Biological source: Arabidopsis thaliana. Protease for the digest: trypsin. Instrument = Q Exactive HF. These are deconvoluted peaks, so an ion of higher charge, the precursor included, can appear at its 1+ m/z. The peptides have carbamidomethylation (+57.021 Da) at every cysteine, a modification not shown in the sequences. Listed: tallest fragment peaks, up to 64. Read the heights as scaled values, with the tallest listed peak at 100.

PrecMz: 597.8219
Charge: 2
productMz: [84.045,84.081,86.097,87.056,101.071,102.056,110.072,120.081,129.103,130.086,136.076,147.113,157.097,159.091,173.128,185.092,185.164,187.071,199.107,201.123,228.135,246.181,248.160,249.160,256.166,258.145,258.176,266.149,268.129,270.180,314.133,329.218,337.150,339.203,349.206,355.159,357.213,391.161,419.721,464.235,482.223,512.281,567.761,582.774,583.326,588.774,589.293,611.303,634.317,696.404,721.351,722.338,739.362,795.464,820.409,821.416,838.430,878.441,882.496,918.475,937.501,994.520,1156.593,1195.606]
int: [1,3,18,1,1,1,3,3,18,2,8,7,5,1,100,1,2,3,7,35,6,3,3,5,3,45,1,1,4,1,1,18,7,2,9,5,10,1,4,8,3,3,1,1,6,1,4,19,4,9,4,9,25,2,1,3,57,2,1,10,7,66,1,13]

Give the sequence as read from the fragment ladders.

The precursor's neutral mass is 1193.629 Da, given m/z 597.8219 and charge 2+.

y series, read from the C-terminus, beginning at water plus a proton (19.018):
y1 147.113: +128.095 = K
y2 248.160: +101.047 = T
y3 349.206: +101.046 = T
y4 464.235: +115.029 = D
y5 611.303: +147.068 = F
y6 739.362: +128.059 = Q
y7 838.430: +99.068 = V
y8 937.501: +99.071 = V
y9 994.520: +57.019 = G
Taking the last y ion from MH+ leaves 200.12 = a gap that may be L/I + S, or T + V (this step gives no order)

Reading from the N-terminal end, the b series starts at a proton (1.007):
b2 201.123: +200.116 = a gap that may be L/I + S, or T + V (this step gives no order)
b3 258.145: +57.022 = G
b4 357.213: +99.068 = V

These singly charged ions give only part of the sequence: [gap 200.116]GVVQFDTTK.

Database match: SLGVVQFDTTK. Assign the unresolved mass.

SL weighs 200.116, for the gap of 200.116.
Whole peptide: calculated 1193.629 Da, measured 1193.629.

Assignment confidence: 0.99
Fragment matches: 84.05 is imm Q-NH3; 84.08 is imm K-NH3; 86.10 is imm L/I; 101.07 is imm Q; 120.08 is imm F; 129.10 is y1-H2O; 130.09 is y1-NH3; 147.11 is y1; 157.10 is int GV; 173.13 is a2; 201.12 is b2; 228.14 is int VQ; 248.16 is y2; 256.17 is int GVV; 258.15 is b3; 270.18 is int LGV; 329.22 is a4; 339.20 is b4-H2O; 349.21 is y3; 357.21 is b4; 391.16 is int QFD; 419.72 is y7(2+); 464.24 is y4; 611.30 is y5; 721.35 is y6-H2O; 722.34 is y6-NH3; 739.36 is y6; 838.43 is y7; 937.50 is y8; 994.52 is y9